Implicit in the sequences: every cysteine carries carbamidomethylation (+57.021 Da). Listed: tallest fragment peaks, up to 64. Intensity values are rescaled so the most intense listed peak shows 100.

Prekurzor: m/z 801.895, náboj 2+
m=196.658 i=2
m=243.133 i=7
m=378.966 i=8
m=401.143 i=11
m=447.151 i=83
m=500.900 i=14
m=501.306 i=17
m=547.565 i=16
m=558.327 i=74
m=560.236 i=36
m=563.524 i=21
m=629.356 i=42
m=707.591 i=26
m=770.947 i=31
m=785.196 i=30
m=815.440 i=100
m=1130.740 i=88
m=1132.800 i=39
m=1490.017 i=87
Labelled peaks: 501.306 = y5, 558.327 = y6, 629.356 = y7, 815.440 = y8, 447.151 = b4, 560.236 = b5, 243.133 = int. LE
ID: (pyro)-QYGDLEVWAGPLSGK 0.90
Mods: cyclisation to pyroglutamate on the N-terminus

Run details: Enzyme: trypsin. Instrument: Q Exactive.